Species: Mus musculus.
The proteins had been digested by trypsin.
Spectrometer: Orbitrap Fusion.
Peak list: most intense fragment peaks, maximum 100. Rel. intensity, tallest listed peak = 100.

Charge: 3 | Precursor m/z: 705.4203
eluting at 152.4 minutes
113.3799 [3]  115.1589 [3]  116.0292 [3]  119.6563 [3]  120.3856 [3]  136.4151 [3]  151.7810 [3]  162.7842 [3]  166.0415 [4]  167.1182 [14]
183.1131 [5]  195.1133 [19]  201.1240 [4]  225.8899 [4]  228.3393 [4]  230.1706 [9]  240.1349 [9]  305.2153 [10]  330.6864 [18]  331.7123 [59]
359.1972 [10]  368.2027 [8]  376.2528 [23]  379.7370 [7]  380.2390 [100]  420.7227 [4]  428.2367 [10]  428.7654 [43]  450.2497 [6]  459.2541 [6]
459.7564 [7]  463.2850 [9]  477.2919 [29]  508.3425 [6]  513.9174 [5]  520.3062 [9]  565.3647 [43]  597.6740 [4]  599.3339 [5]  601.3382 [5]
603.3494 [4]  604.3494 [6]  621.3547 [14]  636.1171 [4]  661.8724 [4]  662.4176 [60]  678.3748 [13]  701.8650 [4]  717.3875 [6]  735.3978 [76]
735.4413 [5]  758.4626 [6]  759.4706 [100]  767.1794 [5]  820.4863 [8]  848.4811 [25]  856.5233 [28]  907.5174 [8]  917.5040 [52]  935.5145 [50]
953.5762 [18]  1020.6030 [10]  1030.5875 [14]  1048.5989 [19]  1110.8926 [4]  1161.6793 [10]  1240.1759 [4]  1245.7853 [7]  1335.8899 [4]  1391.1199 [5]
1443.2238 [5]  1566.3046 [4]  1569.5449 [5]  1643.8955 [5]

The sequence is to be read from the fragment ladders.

A neutral mass of 2113.239 Da follows from the precursor at m/z 705.4203 with charge 3+.

y series, C-terminal end first, starting from the mass of water plus a proton (19.018):
y2 508.3425: +489.3247 = a gap, perhaps G + K(+304.21)
y3 565.3647: +57.0222 = G
y4 662.4176: +97.0529 = P
y5 759.4706: +97.0530 = P
y6 856.5233: +97.0527 = P
y7 953.5762: +97.0529 = P
Difference between MH+ and the last y ion: 1160.67 = a gap of unknown composition

Beginning at a proton (1.007), read the b ions from the N-terminus:
b1 376.2528: +375.2455 = A with the terminal +304.21
b2 463.2850: +87.0322 = S
b3 520.3062: +57.0212 = G
b4 621.3547: +101.0485 = T
b5 678.3748: +57.0201 = G
b6 735.3978: +57.0230 = G
b7 848.4811: +113.0833 = L/I
b8 935.5145: +87.0334 = S
b9 1048.5989: +113.0844 = L/I
b10 1161.6793: +113.0804 = L/I

These steps get as far as (tmtpro)-ASGTGGLSLLPPPPG[489.3247], leaving the gaps open. Read L as L or I.

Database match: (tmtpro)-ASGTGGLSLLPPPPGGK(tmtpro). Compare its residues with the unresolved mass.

489.3247 = GK(tmtpro) (calculated 489.324)
Calculated mass 2113.239 Da; observed 2113.239 Da.

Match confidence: almost certain
Annotation:
- 508.34: y2
- 565.36: y3
- 662.42: y4
- 331.71: y4^2
- 759.47: y5
- 380.24: y5^2
- 856.52: y6
- 428.77: y6^2
- 953.58: y7
- 477.29: y7^2
- 376.25: b1
- 463.29: b2
- 520.31: b3
- 621.35: b4
- 678.37: b5
- 735.40: b6
- 848.48: b7
- 935.51: b8
- 1048.60: b9
- 1161.68: b10
- 603.35: b4-H2O
- 717.39: b6-H2O
- 917.50: b8-H2O
- 1030.59: b9-H2O
- 820.49: a7
- 907.52: a8
- 1020.60: a9
- 167.12: internal-PP-CO
- 183.11: internal-LS-H2O
- 195.11: internal-PP
- 201.12: internal-LS
- 305.22: whole tag